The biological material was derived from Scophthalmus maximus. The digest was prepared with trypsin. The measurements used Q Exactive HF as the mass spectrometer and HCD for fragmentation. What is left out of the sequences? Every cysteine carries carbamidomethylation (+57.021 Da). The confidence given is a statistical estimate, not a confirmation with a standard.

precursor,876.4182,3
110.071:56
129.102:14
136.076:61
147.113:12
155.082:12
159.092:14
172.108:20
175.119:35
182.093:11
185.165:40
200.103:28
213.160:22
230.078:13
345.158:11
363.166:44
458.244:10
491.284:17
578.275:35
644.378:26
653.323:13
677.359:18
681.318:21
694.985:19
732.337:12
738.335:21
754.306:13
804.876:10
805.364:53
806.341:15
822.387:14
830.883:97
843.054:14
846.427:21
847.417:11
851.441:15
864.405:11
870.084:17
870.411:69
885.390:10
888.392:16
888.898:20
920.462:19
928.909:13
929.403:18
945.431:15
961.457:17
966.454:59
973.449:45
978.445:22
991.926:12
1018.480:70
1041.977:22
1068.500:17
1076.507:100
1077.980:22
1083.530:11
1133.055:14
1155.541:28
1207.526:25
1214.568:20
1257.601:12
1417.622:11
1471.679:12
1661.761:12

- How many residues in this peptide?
  Residue count: 23.

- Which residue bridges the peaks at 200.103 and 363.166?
  The gap comes to 163.063. The residue that fits is tyrosine (Y), residue mass 163.063.

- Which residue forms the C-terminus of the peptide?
  The residue is lysine (K).

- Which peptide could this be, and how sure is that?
  QAYLPVVSHNTCSSYGWWGSTVK
Probability: 99%

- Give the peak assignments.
  m/z 110.071: H immonium
m/z 129.102: y1-H2O
m/z 136.076: Y immonium
m/z 147.113: y1
m/z 159.092: W immonium
m/z 172.108: a2
m/z 182.093: b2-H2O
m/z 200.103: b2
m/z 345.158: b3-H2O
m/z 363.166: b3
m/z 458.244: b4-H2O
m/z 491.284: y5
m/z 677.359: y6
m/z 846.427: y7-NH3
m/z 870.411: precursor-H2O 3+
m/z 885.390: y15 2+
m/z 920.462: y8
m/z 928.909: y16 2+
m/z 929.403: y16 2+ M+1
m/z 978.445: y17 2+
m/z 1076.507: y19 2+
m/z 1083.530: y9
m/z 1133.055: y20 2+
m/z 1214.568: y21 2+
m/z 1257.601: y11
m/z 1417.622: y12

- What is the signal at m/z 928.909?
  The ion y16 2+ accounts for m/z 928.909: the last 16 residues (SHNTCSSYGWWGSTVK), charge 2+.

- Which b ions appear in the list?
  b2 and b3.

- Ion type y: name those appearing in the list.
  y1, y5, y6, y8, y9, y11, y12, y15, y16, y17, y19, y20 and y21.

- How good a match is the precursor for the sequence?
  With a calculated m/z of 876.4164, the error comes to +2.0 ppm.